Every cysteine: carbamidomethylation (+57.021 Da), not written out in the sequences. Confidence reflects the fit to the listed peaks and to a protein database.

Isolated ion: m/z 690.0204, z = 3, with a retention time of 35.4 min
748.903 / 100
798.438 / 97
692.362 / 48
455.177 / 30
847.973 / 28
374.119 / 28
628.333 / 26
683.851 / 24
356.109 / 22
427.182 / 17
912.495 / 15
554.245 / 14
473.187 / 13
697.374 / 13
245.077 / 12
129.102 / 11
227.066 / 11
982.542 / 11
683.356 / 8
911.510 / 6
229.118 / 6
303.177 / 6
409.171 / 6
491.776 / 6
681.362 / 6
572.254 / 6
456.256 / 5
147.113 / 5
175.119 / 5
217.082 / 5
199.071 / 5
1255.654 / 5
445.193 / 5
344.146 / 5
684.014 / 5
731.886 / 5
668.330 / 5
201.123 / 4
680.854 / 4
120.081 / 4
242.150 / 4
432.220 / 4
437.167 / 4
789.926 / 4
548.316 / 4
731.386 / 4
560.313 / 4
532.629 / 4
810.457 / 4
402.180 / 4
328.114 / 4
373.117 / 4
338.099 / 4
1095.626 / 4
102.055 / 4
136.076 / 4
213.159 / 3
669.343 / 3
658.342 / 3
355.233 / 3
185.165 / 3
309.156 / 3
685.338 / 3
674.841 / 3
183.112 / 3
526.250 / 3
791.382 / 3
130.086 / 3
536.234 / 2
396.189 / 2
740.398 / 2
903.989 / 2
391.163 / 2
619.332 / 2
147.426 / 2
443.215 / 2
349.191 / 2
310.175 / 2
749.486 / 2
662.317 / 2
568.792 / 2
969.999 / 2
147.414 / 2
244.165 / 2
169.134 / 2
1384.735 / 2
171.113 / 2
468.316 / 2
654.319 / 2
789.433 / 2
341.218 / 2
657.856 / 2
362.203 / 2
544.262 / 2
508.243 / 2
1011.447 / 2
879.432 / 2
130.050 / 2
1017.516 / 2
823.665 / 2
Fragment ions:
m/z 748.903: y12^2
m/z 798.438: y13^2
m/z 692.362: y11^2
m/z 455.177: b4-18
m/z 847.973: y14^2
m/z 374.119: b3
m/z 628.333: y10^2
m/z 683.851: y11-17^2
m/z 356.109: b3-18
m/z 912.495: y15^2
m/z 554.245: b5-18
m/z 473.187: b4
m/z 697.374: y5
m/z 245.077: b2
m/z 227.066: b2-18
m/z 982.542: y8
m/z 683.356: y11-18^2
m/z 911.510: y7
m/z 229.118: internal EV
m/z 303.177: y2
m/z 491.776: y8^2
m/z 572.254: b5
m/z 456.256: y7^2
m/z 175.119: y1
m/z 217.082: a2
m/z 1255.654: y10
m/z 445.193: a4
m/z 344.146: internal DEV
m/z 684.014: precursor-18^3
m/z 201.123: internal EV-28
m/z 242.150: internal LQ
m/z 432.220: y3
m/z 789.926: y13-17^2
m/z 548.316: y9^2
m/z 560.313: y4
m/z 810.457: y6
m/z 402.180: internal LQC
m/z 1095.626: y9
m/z 102.055: a1
m/z 213.159: internal VL
m/z 185.165: internal VL-28
m/z 685.338: b6
m/z 619.332: y10-18^2
m/z 443.215: internal DEVV
m/z 349.191: y5^2
m/z 969.999: y16^2
m/z 789.433: y13-18^2
m/z 341.218: internal VLQ
m/z 544.262: a5
Top hit: EDEVVLQCIATIHKEQR
ID confidence: secure, 99%
Modified residues: only the fixed ones
Bond coverage: 16 of 16
Stretches of unproven order: none

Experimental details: Sample conditions: run type: standard. Fragmentation used: HCD. No biological sample was used; the peptides were synthesised.